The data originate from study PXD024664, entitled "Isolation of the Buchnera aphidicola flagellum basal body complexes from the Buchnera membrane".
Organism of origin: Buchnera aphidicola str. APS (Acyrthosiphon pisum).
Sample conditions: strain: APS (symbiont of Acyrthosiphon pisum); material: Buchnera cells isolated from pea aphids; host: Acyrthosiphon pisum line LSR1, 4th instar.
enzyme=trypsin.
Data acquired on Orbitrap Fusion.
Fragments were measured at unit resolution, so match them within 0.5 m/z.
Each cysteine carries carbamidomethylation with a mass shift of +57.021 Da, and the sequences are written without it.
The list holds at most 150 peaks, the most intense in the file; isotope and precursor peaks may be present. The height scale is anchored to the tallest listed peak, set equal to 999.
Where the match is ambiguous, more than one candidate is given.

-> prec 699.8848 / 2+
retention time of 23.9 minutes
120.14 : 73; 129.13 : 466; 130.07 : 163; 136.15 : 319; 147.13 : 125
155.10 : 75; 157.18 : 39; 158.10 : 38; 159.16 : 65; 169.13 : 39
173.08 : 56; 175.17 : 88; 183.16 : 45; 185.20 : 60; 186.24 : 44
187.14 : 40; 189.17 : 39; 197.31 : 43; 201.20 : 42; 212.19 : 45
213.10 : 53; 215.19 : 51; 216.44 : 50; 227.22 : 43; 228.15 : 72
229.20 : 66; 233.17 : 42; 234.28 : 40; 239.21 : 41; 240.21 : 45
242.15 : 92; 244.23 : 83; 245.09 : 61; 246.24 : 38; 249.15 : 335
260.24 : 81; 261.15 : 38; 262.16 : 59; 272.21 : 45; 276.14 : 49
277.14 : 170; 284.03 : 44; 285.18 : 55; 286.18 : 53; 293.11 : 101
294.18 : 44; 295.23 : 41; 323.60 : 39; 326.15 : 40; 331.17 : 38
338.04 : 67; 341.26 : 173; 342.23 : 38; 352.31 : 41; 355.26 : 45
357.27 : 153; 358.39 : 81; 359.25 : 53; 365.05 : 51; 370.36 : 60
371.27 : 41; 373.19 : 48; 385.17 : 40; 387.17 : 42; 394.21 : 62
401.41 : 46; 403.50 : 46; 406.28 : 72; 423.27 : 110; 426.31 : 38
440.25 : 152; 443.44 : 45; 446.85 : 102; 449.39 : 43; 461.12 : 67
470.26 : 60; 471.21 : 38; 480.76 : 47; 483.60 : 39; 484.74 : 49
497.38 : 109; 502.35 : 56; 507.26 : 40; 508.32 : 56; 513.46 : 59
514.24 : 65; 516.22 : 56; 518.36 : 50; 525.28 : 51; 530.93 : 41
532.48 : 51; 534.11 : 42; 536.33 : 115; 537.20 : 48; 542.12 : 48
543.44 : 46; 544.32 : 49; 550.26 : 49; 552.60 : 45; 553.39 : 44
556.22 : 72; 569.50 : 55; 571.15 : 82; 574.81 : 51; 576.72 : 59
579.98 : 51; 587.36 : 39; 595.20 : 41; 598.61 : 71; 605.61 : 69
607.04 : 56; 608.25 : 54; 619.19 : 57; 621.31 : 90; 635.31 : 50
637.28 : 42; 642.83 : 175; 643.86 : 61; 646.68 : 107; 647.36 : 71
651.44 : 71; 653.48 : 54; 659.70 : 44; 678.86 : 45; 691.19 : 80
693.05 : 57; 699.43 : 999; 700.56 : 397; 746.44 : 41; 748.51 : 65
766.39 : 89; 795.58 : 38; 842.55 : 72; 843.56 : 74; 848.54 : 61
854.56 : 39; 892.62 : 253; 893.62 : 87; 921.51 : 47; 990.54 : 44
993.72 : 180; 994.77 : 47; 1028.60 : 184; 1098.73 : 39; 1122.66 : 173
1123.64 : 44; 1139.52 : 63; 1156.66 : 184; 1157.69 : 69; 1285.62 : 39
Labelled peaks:
- y1 +K, 147.13
- y2 +L, 260.24
- y3 +P, 357.27
- y7, 795.58
- y8 +P, 892.62
- y9 +T, 993.72
- y10 +E, 1122.66
- y11 +Y, 1285.62
- b2 +IY, 277.14
- b3 +E, 406.28
- b4 +T, 507.26
- b10, 1139.52
- y1-18, 129.13
- a2, 249.15
- immonium Y, 136.15
- y8 iso1, 893.62
- y9 iso1, 994.77
- y10 iso1, 1123.64
Rank 1: IYETPSTHLPLK (high)
Modified residues: none; Elemental formula: C65H103N15O19